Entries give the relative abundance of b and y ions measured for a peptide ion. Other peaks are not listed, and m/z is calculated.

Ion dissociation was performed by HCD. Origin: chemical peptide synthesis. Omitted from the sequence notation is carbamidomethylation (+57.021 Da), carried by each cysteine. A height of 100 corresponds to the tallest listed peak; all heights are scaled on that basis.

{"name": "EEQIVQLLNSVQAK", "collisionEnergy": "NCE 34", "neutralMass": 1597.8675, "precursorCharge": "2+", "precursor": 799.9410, "mzs": [147.113,218.150,259.092,346.208,387.151,445.277,500.235,532.309,599.304,646.352,727.362,759.436,840.446,872.520,953.530,1000.579,1099.647,1212.731,1340.790], "intensities": [23.4,15.9,20.9,30.6,100.0,18.5,30.1,31.2,9.1,48.9,2.9,65.3,8.0,56.8,4.3,73.9,91.2,24.5,3.6], "label": ["y1","y2","b2","y3","b3","y4","b4","y5","b5","y6","b6","y7","b7","y8","b8","y9","y10","y11","y12"]}

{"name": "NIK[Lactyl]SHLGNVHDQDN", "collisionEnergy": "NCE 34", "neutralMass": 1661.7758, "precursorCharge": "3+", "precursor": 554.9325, "mzs": [133.061,228.134,248.088,258.145,376.146,428.250,491.173,515.282,518.283,574.758,618.274,628.232,718.332,727.301,765.868,774.874,841.344,898.365,936.490,1011.449,1035.558,1148.508,1235.540], "intensities": [77.0,31.9,37.6,5.3,20.5,17.0,19.7,6.0,32.7,33.7,21.1,66.0,100.0,11.7,10.4,11.2,5.6,79.9,9.6,40.3,12.6,14.1,14.1], "label": ["y1","b2","y2","b4 2+","y3","b3","y4","b4","b9 2+","y10 2+","y11 2+","y5","y12 2+","y6","b13 2+","y13 2+","y7","y8","b8","y9","b9","y10","y11"]}

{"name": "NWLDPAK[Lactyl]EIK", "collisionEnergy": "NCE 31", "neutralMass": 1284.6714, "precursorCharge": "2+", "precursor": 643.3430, "mzs": [147.113,260.197,301.130,330.700,379.226,389.239,414.214,436.740,529.241,589.356,660.393,697.330,757.445,872.472,985.556,1026.489,1139.573,1171.636], "intensities": [27.4,5.2,41.7,1.1,7.8,8.2,21.9,3.3,4.6,7.7,2.6,1.6,100.0,41.5,28.1,1.1,2.5,0.3], "label": ["y1","y2","b2","y5 2+","y6 2+","y3","b3","y7 2+","b4","y4","y5","b6","y6","y7","y8","b8","b9","y9"]}

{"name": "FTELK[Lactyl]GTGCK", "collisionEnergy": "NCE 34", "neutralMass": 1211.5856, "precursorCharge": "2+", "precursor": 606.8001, "mzs": [147.113,249.123,307.143,364.165,378.166,465.213,522.234,849.435,906.457,964.477], "intensities": [60.3,10.1,1.6,9.9,4.9,1.8,14.9,22.0,100.0,46.6], "label": ["y1","b2","y2","y3","b3","y4","y5","b7","b8","y8"]}

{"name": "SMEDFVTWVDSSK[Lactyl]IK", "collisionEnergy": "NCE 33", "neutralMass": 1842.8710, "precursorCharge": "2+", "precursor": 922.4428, "mzs": [147.113,219.080,260.197,348.122,460.313,463.149,547.345,610.218,634.377,709.286,749.404,848.472,1034.552,1135.599,1234.668,1381.736,1496.763,1625.806], "intensities": [18.0,29.3,9.7,11.7,16.1,21.9,12.1,9.5,27.6,5.9,38.5,36.1,40.3,100.0,34.6,9.2,8.0,5.9], "label": ["y1","b2","y2","b3","y3","b4","y4","b5","y5","b6","y6","y7","y8","y9","y10","y11","y12","y13"]}

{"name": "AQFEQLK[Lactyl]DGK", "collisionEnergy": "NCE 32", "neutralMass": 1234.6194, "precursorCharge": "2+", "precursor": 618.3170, "mzs": [147.113,200.103,204.134,319.161,347.171,380.714,459.240,476.214,518.769,519.277,604.273,632.361,717.357,760.420,889.463,917.473,1036.531,1164.589], "intensities": [4.3,100.0,22.3,30.7,16.1,0.3,0.5,3.2,0.9,37.9,2.8,25.8,1.8,18.7,29.0,2.2,82.4,0.1], "label": ["y1","b2","y2","y3","b3","y6 2+","b7 2+","b4","y8 2+","y4","b5","y5","b6","y6","y7","b7","y8","y9"]}

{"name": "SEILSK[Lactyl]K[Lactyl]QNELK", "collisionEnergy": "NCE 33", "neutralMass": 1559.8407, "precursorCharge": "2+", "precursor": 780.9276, "mzs": [147.113,217.082,260.197,330.166,389.239,443.250,503.282,516.290,530.282,559.806,616.348,631.341,672.890,730.398,737.412,831.457,1031.573,1118.605,1231.689,1344.773], "intensities": [16.4,98.6,13.5,62.7,4.5,4.9,19.1,4.3,2.0,6.8,2.6,21.4,3.5,1.7,30.9,40.1,31.6,100.0,45.7,8.9], "label": ["y1","b2","y2","b3","y3","b4","y4","y7 2+","b5","y8 2+","y9 2+","y5","y10 2+","b6","y11 2+","y6","y7","y8","y9","y10"]}

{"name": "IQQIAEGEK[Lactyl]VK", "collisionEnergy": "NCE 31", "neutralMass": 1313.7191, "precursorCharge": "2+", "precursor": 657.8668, "mzs": [147.113,242.150,246.181,370.208,381.206,416.724,446.297,483.293,537.295,554.330,575.340,601.325,632.361,740.394,761.404,832.441,945.525,1069.552,1073.584,1168.621,1201.642], "intensities": [27.7,100.0,11.1,54.3,4.0,1.5,13.0,12.5,0.9,1.3,5.6,5.4,43.2,0.2,32.4,89.3,59.1,0.5,55.5,0.1,1.7], "label": ["y1","b2","y2","b3","y6 2+","y7 2+","y3","b4","y9 2+","b5","y4","y10 2+","y5","b7","y6","y7","y8","b9","y9","b10","y10"]}

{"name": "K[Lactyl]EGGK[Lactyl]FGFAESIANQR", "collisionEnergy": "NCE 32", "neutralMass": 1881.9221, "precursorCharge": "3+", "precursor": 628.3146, "mzs": [175.119,303.178,322.666,330.166,344.690,396.200,417.220,424.711,444.209,444.730,488.258,498.245,533.764,598.285,601.342,644.325,688.374,698.343,777.389,791.393,817.416,848.415,888.453,995.483,1035.522,1066.520,1092.543,1239.612], "intensities": [100.0,5.4,8.9,14.4,1.4,9.2,19.2,24.2,10.4,0.4,62.8,5.7,5.2,2.7,19.9,22.6,36.9,2.6,0.3,18.7,52.5,17.2,21.0,9.8,6.0,4.5,7.6,0.8], "label": ["y1","y2","b5 2+","b2","y6 2+","b6 2+","y3","b7 2+","b4","y8 2+","y4","b8 2+","b9 2+","b10 2+","y5","b5","y6","b12 2+","y14 2+","b6","y7","b7","y8","b8","y9","b9","y10","y11"]}

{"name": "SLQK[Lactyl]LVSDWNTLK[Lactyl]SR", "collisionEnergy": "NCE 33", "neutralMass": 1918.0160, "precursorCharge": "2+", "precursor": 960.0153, "mzs": [175.119,201.123,262.151,329.182,462.267,529.298,575.351,642.382,676.399,741.451,790.442,976.521,1091.548,1178.580,1277.648,1390.733,1590.849], "intensities": [21.3,17.8,14.6,41.5,13.9,32.1,7.3,9.0,7.9,4.2,16.8,56.6,22.4,100.0,76.2,46.8,18.9], "label": ["y1","b2","y2","b3","y3","b4","y4","b5","y5","b6","y6","y7","y8","y9","y10","y11","y12"]}

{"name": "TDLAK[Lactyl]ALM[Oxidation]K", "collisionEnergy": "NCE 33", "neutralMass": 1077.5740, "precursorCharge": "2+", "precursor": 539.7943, "mzs": [147.113,217.082,294.148,301.163,330.166,339.696,375.215,407.232,431.757,478.269,678.385,749.423,862.507,977.534], "intensities": [58.4,100.0,32.2,5.5,26.7,3.9,4.8,21.7,8.5,55.7,60.9,79.6,41.1,10.6], "label": ["y1","b2","y2","b5 2+","b3","y5 2+","y6 2+","y3","y7 2+","y4","y5","y6","y7","y8"]}

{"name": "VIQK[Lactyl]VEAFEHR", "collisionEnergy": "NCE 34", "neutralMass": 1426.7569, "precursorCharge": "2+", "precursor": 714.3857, "mzs": [175.119,213.160,312.178,341.218,441.220,541.334,544.280,588.289,608.309,640.403,659.326,664.852,788.369,887.437,1087.553,1215.612,1328.696], "intensities": [52.2,26.9,44.3,33.8,14.4,23.3,6.2,25.1,9.6,3.1,54.8,4.9,100.0,99.9,90.3,60.5,4.3], "label": ["y1","b2","y2","b3","y3","b4","y8 2+","y4","y9 2+","b5","y5","y10 2+","y6","y7","y8","y9","y10"]}

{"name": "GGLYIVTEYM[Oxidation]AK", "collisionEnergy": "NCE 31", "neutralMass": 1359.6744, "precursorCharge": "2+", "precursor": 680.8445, "mzs": [147.113,218.150,228.134,365.185,391.198,504.282,528.249,652.334,657.291,758.339,833.440,857.407,970.491,1133.555], "intensities": [100.0,11.9,49.0,5.7,35.1,7.4,13.4,2.4,4.9,39.7,1.0,47.2,9.8,8.0], "label": ["y1","y2","b3","y3","b4","b5","y4","y11 2+","y5","y6","b8","y7","y8","y9"]}